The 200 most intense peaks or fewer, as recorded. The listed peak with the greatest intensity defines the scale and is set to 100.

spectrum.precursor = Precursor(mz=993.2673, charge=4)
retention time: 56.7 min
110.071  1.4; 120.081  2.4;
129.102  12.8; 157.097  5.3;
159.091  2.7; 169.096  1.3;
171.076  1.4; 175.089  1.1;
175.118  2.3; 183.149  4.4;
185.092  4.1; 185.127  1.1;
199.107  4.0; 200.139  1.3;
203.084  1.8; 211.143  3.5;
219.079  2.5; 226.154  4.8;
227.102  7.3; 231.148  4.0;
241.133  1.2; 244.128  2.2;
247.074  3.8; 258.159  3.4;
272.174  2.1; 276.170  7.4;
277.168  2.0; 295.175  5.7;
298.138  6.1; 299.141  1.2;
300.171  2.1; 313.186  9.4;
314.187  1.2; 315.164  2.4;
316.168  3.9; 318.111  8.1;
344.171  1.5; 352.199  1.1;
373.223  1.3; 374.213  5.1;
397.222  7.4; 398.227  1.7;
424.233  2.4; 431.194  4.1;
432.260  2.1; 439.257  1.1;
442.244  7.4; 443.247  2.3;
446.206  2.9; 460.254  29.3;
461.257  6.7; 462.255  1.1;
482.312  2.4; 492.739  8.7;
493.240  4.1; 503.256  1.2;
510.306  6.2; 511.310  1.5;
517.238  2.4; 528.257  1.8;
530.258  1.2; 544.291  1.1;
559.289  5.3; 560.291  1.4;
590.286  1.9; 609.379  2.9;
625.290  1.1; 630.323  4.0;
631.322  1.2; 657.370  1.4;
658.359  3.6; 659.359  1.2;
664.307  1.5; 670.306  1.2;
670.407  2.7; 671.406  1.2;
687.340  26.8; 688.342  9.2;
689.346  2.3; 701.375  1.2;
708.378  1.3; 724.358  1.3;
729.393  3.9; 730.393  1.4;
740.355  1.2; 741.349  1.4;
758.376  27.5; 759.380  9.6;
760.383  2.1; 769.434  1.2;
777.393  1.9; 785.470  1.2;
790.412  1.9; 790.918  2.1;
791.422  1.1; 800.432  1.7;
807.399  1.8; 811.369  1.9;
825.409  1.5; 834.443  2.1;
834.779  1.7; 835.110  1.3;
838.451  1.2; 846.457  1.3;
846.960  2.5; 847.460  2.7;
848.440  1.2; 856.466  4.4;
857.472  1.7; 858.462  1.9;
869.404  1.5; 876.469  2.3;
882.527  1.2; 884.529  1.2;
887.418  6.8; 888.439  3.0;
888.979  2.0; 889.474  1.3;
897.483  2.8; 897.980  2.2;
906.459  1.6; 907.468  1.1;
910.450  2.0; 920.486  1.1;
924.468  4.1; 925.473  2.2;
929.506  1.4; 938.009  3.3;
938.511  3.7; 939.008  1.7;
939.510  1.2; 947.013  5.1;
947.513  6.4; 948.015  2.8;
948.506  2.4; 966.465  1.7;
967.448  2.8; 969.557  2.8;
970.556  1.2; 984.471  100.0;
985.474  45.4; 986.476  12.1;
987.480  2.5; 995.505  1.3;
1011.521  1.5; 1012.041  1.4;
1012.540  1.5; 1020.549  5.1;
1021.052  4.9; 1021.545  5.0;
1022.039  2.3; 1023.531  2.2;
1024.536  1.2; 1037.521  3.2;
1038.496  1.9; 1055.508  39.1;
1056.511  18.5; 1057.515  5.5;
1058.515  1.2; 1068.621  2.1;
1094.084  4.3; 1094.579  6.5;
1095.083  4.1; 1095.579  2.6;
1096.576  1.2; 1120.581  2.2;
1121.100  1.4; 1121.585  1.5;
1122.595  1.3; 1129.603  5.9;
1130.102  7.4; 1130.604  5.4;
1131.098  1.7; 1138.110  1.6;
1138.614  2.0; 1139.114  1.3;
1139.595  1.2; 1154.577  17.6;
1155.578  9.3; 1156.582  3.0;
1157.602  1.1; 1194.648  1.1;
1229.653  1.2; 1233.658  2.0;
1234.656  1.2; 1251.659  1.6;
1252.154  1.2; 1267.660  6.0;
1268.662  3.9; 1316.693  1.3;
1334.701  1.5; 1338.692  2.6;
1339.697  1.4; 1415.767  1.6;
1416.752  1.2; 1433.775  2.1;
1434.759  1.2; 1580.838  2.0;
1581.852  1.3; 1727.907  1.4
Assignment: SPKFPIWIVGSETHLTVFFAKDMALVAPEAPSEQAR [secure, 99%]
Modifications: none
Chemical formula: C184H281N45O51S
Theoretical neutral mass: 3969.0499 Da
Share of listed intensity explained: 81%
Order taken from the database: S1-P2, P5-W7, G10-H14, K21-D22, Q34-A35
Peak identities: 110.071 is immonium H, 120.081 is immonium F, 157.097 is b3++, 159.091 is immonium W, 169.096 is AP internal, 175.089 is MA-CO internal, 175.118 is y1, 183.149 is PI-CO internal, 185.092 is b2, 185.127 is AL internal, 199.107 is PE-CO internal, 200.139 is AK internal, 203.084 is MA internal, 211.143 is PI internal, 219.079 is DM-CO internal, 226.154 is PK internal, 227.102 is PE internal, 244.128 is KD internal, 247.074 is DM internal, 272.174 is IW-CO internal, 276.170 is KF internal, 295.175 is b3-H2O, 298.138 is APE internal, 299.141 is APE internal isotope, 300.171 is IW internal, 313.186 is b3, 314.187 is b3 isotope, 315.164 is AKD internal, 316.168 is MAL internal, 318.111 is DMA internal, 344.171 is y6++, 352.199 is THL internal, 373.223 is PKF internal, 374.213 is y3, 397.222 is PIW internal, 398.227 is PIW internal isotope, 431.194 is DMAL internal, 432.260 is a4, 442.244 is b4-H2O, 443.247 is b4-H2O isotope, 446.206 is AKDM internal, 460.254 is b4, 461.257 is b4 isotope, 492.739 is y9++, 493.240 is y9++ isotope, 503.256 is y4, 510.306 is PIWI internal, 511.310 is PIWI internal isotope, 528.257 is y10++, 544.291 is FPIW internal, 590.286 is y5, 687.340 is y6, 688.342 is y6 isotope, 689.346 is y6 2nd isotope, 741.349 is y7-NH3, 758.376 is y7, 759.380 is y7 isotope, 760.383 is y7 2nd isotope, 769.434 is PKFPIW internal, 790.412 is b14++, 790.918 is b14++ isotope, 791.422 is b14++ 2nd isotope, 834.443 is b22+++, 834.779 is b22+++ isotope, 835.110 is b22+++ 2nd isotope, 838.451 is b7-H2O, 846.960 is b15++, 847.460 is b15++ isotope, 856.466 is b7, 857.472 is b7 isotope, 869.404 is y8-H2O, 887.418 is y8, 897.483 is b16++, 897.980 is b16++ isotope, 938.009 is b17-H2O++, 938.511 is b17-H2O++ isotope, 939.008 is b17-H2O++ 2nd isotope, 939.510 is b17-H2O++ 3rd isotope, 947.013 is b17++, 947.513 is b17++ isotope, 948.015 is b17++ 2nd isotope, 966.465 is y9-H2O, 967.448 is y9-NH3, 969.557 is b8, 970.556 is b8 isotope, 984.471 is y9, 985.474 is y9 isotope, 986.476 is y9 2nd isotope, 987.480 is y9 3rd isotope, 1012.041 is b18-NH3++, 1012.540 is b18-NH3++ isotope, 1020.549 is b18++, 1021.052 is b18++ isotope, 1021.545 is b18++ 2nd isotope, 1022.039 is b18++ 3rd isotope, 1055.508 is y10, 1056.511 is y10 isotope, 1057.515 is y10 2nd isotope, 1058.515 is y10 3rd isotope, 1068.621 is b9, 1094.084 is b19++, 1094.579 is b19++ isotope, 1095.083 is b19++ 2nd isotope, 1095.579 is b19++ 3rd isotope, 1129.603 is b20++, 1130.102 is b20++ isotope, 1130.604 is b20++ 2nd isotope, 1131.098 is b20++ 3rd isotope, 1154.577 is y11, 1155.578 is y11 isotope, 1156.582 is y11 2nd isotope, 1267.660 is y12, 1268.662 is y12 isotope, 1338.692 is y13, 1339.697 is y13 isotope

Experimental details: The sample is from Homo sapiens. Cleaved with trypsin. Fragmentation = HCD.